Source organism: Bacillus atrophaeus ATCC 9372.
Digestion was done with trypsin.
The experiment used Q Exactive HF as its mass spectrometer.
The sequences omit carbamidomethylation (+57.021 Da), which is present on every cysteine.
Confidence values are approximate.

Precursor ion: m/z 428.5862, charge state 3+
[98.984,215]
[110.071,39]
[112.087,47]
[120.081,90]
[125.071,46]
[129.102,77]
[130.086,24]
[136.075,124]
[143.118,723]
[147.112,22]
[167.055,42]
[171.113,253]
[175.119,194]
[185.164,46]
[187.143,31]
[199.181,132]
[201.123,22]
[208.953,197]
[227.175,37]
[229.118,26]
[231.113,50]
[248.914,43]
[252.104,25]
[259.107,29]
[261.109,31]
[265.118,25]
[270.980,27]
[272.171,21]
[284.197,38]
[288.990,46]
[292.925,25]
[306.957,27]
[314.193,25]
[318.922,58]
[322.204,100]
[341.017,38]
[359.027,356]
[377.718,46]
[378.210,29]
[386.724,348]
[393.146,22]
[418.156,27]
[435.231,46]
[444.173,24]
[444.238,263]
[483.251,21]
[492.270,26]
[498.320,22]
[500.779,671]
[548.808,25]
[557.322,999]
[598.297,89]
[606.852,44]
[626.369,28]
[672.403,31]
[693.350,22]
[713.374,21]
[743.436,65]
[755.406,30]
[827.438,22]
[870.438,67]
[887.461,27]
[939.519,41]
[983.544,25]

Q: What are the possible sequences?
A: AVILDEQAIRR
Match confidence: 0.99

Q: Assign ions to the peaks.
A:
112.09 → immonium R-NH3
143.12 → a2
171.11 → b2
175.12 → y1
199.18 → int. IL-CO
201.12 → int. LD-CO
227.18 → int. IL
229.12 → int. LD
284.20 → b3
314.19 → y2-NH3
322.20 → y5++
377.72 → y6-H2O++
378.21 → y6-NH3++
386.72 → y6++
435.23 → y7-H2O++
444.17 → int. DEQA
444.24 → y7++
492.27 → y8-NH3++
500.78 → y8++
548.81 → y9-NH3++
557.32 → y9++
606.85 → y10++
626.37 → y5-NH3
870.44 → y7-NH3
887.46 → y7

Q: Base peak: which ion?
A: The peak at m/z 557.322 comes from y9++, that is, the last 9 residues (ILDEQAIRR), charge 2+.

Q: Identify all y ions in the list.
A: y1, y5, y6, y7, y8, y9 and y10.